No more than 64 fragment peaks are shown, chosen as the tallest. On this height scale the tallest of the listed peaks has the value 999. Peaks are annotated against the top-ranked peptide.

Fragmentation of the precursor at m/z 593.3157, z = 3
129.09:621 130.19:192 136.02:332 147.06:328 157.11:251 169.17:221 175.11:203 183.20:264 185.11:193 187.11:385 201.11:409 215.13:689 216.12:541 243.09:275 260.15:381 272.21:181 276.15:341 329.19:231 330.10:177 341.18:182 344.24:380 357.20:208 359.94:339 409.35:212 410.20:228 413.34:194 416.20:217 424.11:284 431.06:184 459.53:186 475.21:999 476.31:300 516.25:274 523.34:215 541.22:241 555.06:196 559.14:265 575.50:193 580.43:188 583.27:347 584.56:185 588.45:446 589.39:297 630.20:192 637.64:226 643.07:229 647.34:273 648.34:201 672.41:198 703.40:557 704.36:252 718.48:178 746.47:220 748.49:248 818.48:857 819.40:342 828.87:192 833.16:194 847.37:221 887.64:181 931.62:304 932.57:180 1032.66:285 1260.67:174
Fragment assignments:
y(1) +K	147.06
y(2) +I	260.15
y(4) +SQ	475.21
y(5) +I	588.45
y(6) +D	703.40
y(7) +D	818.48
y(7)²⁺	410.20
y(8) +L	931.62
y(9) +T	1032.66
y(11) +EV	1260.67
y(14)²⁺ +EM(ox)K	833.16
b(2) +LE	243.09
b(5) +M(ox)KE	647.34
b(6) +V	746.47
b(7) +T	847.37
b(7)²⁺	424.11
y(1)-H2O	129.09
b(5)-NH3	630.20
a(2)	215.13
y(4) iso1	476.31
y(6) iso1	704.36
y(7) iso1	819.40
y(8) iso1	932.57
Candidate peptides: {"LEM(ox)KEVTLDDISQIK": "99%"}
PTMs: oxidation on M3; Theoretical neutral mass: 1776.9179 Da; Explained intensity: 46%; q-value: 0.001; Protein match: Titin (TTN, Q8WZ42); Species: Homo sapiens; Order not shown by the fragments: M3-K4, S12-Q13

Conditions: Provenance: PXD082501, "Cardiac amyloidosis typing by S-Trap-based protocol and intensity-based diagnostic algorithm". Biological source: Homo sapiens. The sample: material: endomyocardial biopsy, amyloid-rich microdissected area; clinical group: cardiac amyloidosis; extract: S-Trap tryptic digest. Enzyme used for proteolysis: trypsin. Precursors were fragmented using HCD; instrument: Orbitrap Fusion. Expect fragment mass errors of up to 0.5 m/z.